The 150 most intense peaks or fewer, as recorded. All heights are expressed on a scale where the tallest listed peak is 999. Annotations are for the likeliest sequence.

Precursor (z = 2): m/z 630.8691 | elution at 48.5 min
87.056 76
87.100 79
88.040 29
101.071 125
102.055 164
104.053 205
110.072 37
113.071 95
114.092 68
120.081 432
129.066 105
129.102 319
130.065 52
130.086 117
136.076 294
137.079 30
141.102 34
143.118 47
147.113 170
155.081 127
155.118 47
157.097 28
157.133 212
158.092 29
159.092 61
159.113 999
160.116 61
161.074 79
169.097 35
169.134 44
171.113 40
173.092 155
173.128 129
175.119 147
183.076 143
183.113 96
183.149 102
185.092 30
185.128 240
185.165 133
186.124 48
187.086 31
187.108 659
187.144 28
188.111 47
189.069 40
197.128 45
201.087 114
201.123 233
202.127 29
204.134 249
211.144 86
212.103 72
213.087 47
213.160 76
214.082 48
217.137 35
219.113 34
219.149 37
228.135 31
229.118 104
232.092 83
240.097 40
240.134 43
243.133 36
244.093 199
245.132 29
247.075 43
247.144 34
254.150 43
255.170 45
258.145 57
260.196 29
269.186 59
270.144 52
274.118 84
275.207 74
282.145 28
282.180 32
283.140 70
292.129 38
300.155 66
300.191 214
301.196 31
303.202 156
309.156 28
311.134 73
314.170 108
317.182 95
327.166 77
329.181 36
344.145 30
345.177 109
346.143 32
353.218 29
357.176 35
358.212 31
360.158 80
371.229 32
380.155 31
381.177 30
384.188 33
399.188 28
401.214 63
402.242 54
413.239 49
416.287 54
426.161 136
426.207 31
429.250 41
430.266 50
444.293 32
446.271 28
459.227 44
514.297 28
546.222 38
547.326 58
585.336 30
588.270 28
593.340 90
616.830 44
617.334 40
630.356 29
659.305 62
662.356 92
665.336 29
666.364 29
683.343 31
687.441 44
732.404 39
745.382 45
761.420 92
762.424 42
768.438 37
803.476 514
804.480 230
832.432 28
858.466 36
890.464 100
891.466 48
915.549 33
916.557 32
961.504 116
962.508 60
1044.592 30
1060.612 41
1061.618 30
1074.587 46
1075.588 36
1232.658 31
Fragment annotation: 175.119 y1 +R, 446.271 y4 +ALS, 593.340 y5 +F, 803.476 y7 +PI, 402.242 y7++, 1060.612 y10 +SGL, 201.123 b2 +LS, 345.177 b4 +SG, 158.092 y1-NH3, 358.212 y3-NH3, 429.250 y4-NH3, 183.113 b2-H2O, 270.144 b3-H2O, 327.166 b4-H2O, 173.128 a2, 317.182 a4, 120.081 imm F, 202.127 b2 isotope, 804.480 y7 isotope, 1061.618 y10 isotope
Peptide candidates:
1. LSSGLPIFALSR: 0.90
Modified residues: none; Chemical formula: C58H97N15O16; Explained intensity: 19%; Bond coverage: 6 of 11; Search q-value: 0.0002; From protein: Pyruvate kinase (pykA, B6ERK0); Protein positions: 398-409; Organism: Aliivibrio salmonicida; Stretches of unproven order: L1-S2, S3-G4, P6-I7, A9-S11
Apparently also in the isolation window: EAGADLVGMEDLAELVKK (3+), giving 147.113 y1, 201.087 b2, 275.207 y2, 687.441 y6, 915.549 y8, 1044.592 y9, 1232.658 y11

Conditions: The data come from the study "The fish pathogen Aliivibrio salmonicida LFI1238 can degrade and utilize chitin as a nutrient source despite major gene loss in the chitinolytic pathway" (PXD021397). The sample was obtained from Aliivibrio salmonicida LFI1238. Experimental condition: strain: LFI1238; medium: minimal medium with 1% beta-chitin as sole carbon source; time: mid-exponential phase. Enzyme used for proteolysis: trypsin. Fragmentation was carried out by HCD, with Q Exactive as the instrument.